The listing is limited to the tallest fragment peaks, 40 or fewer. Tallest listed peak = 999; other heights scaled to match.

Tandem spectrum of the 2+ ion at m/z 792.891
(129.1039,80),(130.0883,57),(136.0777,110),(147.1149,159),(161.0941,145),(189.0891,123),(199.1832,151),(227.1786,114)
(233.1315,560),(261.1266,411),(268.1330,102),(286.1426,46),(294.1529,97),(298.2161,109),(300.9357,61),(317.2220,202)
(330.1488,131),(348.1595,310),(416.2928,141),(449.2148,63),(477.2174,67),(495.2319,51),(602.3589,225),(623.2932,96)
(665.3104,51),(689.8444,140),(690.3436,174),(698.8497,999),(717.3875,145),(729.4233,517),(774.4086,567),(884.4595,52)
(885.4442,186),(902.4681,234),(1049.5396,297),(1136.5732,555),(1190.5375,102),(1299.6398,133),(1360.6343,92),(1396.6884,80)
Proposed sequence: TSPYSFQGN(deam)GEVGLK
Reliability: very strong, 99%
Elemental formula: C70H105N17O25; Calculated monoisotopic mass: 1583.7468 Da; Share of listed intensity explained: 82%; Cleavages seen: 11 of 14; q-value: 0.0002; Precursor neutral mass: 1583.767 Da; Order not shown by the fragments: T1-S2, G10-E11, G13-L14
Annotation: 129.1039 [y1-H2O], 130.0883 [y1-NH3], 136.0777 [immonium Y], 147.1149 [y1], 161.0941 [a2], 189.0891 [b2], 233.1315 [internal PY-CO], 261.1266 [internal PY], 268.1330 [b3-H2O], 286.1426 [b3], 317.2220 [y3], 330.1488 [internal SPY-H2O], 348.1595 [internal SPY], 416.2928 [y4], 495.2319 [internal PYSF], 602.3589 [y6], 623.2932 [internal PYSFQ], 689.8444 [y13-H2O++], 690.3436 [y13-H2O++ iso1], 698.8497 [y13++], 717.3875 [y7], 774.4086 [y8], 884.4595 [y9-H2O], 885.4442 [y9-NH3], 902.4681 [y9], 1049.5396 [y10], 1136.5732 [y11], 1299.6398 [y12], 1396.6884 [y13]

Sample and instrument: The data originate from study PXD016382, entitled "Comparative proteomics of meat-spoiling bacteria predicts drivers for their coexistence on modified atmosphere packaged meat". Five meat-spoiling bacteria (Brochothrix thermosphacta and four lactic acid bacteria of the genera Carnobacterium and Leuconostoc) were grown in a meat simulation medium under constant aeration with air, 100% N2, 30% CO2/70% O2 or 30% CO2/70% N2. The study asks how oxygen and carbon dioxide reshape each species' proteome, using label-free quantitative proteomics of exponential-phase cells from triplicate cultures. Protein digestion was performed with trypsin. Acquisition details: instrument Q Exactive HF-X, fragmentation HCD.